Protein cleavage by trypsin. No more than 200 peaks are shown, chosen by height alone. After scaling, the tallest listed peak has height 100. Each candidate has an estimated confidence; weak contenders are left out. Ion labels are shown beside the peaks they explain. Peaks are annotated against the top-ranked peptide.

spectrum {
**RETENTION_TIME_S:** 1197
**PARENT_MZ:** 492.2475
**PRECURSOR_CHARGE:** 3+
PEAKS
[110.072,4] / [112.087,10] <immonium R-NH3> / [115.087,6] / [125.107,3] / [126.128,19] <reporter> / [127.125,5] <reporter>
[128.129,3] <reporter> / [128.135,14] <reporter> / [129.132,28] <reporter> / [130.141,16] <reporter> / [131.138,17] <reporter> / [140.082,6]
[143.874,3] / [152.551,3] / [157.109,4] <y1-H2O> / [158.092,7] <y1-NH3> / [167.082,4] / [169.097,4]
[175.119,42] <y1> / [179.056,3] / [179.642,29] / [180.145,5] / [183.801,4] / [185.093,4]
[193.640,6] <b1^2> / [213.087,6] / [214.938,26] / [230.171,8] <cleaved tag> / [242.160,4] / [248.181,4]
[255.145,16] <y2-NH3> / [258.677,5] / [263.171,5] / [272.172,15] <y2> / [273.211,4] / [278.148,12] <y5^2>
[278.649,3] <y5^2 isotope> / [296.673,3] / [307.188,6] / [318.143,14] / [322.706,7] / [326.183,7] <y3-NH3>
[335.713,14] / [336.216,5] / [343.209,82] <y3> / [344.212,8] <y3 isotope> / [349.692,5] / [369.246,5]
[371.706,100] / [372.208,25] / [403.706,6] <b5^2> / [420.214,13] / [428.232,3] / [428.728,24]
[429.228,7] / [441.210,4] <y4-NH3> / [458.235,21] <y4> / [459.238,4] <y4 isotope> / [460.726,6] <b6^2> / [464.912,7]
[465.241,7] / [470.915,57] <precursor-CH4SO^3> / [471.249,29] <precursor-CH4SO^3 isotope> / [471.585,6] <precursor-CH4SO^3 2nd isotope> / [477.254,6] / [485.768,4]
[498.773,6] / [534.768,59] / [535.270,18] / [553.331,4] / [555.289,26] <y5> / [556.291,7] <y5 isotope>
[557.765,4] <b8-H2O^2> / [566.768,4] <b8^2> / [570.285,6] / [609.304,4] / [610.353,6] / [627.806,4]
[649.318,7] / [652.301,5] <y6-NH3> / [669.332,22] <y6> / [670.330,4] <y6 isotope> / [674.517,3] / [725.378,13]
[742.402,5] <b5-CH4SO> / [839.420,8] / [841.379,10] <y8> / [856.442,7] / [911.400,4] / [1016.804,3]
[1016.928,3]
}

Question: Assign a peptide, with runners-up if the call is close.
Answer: [TMT6plex]-RM[Oxidation]TGDNPDAPR
Assignment confidence: 99%
Runners-up: none found

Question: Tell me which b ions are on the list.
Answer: b1, b5, b6 and b8.